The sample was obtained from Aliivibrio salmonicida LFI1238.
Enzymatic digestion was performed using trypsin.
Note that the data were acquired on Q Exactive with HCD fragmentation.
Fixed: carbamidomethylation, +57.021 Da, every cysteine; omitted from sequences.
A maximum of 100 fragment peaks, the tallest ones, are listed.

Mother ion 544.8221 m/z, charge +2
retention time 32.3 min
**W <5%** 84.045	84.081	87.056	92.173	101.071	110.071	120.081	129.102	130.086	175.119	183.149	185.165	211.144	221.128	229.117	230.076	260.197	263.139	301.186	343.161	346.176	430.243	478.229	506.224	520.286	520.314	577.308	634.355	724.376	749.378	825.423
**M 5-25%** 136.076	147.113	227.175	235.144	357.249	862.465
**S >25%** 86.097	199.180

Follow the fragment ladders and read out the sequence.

The precursor ion at m/z 544.8221 carries charge 2+, so its neutral mass is 1087.630 Da.

Reading from the C-terminal end, the y series starts at water plus a proton (19.018):
y1 147.113: +128.095 = K
y2 260.197: +113.084 = L/I
y3 357.249: +97.052 = P
y4 520.314: +163.065 = Y
y5 634.355: +114.041 = N
y6 749.378: +115.023 = D
y7 862.465: +113.087 = L/I
Last y ion to whole peptide (MH+): 226.17 = tentatively L/I + L/I

So far the sequence reads <226.17>LDNYPLK, with masses in place of the unread parts. Leu and Ile weigh the same, so both are written L.

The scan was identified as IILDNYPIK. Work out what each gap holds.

226.17 Da is II, whose residues add up to 226.168.
Whole peptide: calculated 1087.628 Da, measured 1087.630.

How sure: near certain, 99%
Peaks accounted for: Imm-K-NH3 84.081, Imm-L/I 86.097, Imm-N 87.056, y1-H2O 129.102, y1-NH3 130.086, Imm-Y 136.076, y1 147.113, internal-PI-CO 183.149, a2 199.180, internal-PI 211.144, b2 227.175, internal-LD 229.117, internal-DN 230.076, y2 260.197, internal-LDN 343.161, y3 357.249, internal-LDNY 506.224, y4 520.314, y5 634.355, y6 749.378, y7 862.465
Apparently also in the isolation window: VYTFGPTFR, 2+, precursor 544.28. Ions: y1 175.119, b2 263.139, y4 520.286, y5 577.308, y6 724.376, y7 825.423